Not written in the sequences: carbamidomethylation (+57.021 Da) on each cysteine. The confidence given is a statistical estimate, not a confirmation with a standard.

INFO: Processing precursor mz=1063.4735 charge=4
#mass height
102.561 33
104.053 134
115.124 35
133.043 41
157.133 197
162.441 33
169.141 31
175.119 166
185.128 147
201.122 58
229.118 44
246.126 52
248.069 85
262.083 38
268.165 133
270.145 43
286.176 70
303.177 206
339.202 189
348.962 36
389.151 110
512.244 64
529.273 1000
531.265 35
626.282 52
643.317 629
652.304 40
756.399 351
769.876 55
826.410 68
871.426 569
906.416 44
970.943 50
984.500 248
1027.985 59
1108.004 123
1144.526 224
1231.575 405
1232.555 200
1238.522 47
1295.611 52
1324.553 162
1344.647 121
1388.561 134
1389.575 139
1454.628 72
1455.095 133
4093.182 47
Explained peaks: [(175.119, "y(1)+"), (303.177, "y(2)+"), (529.273, "y(4)+"), (643.317, "y(5)+"), (756.399, "y(6)+"), (871.426, "y(7)+"), (984.500, "y(8)+"), (1144.526, "y(9)+"), (1231.575, "y(10)+"), (1344.647, "y(11)+"), (185.128, "b(2)+"), (286.176, "b(3)+"), (769.876, "b(15)++"), (826.410, "b(16)++"), (970.943, "b(18)++"), (512.244, "y(4)-NH3+"), (626.282, "y(5)-NH3+"), (268.165, "b(3)-H2O+"), (339.202, "b(4)-H2O+"), (157.133, "a(2)+"), (201.122, "int LS"), (229.118, "int ID"), (248.069, "int SC"), (262.083, "int CT"), (270.145, "int TAP"), (389.151, "int CID"), (104.053, "Imm-M"), (133.043, "Imm-C(cam)")]
Assignment: ALTAPEEHKASTSTNICELCTCGDEMLSCIDLNPEQR, probability 90%
Modified residues: only the fixed ones
Formula: C171H280N50O66S5
Theoretical neutral mass: 4249.8694 Da
Error: -1.1 ppm
Precursor neutral mass: 4249.865 Da
Order taken from the database: A1-L2, A4-N15, C17-E18, L19-M26, P34-E35

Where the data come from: Origin (species): Homo sapiens. The peptides result from digestion with trypsin. MS2 fragmentation method: HCD.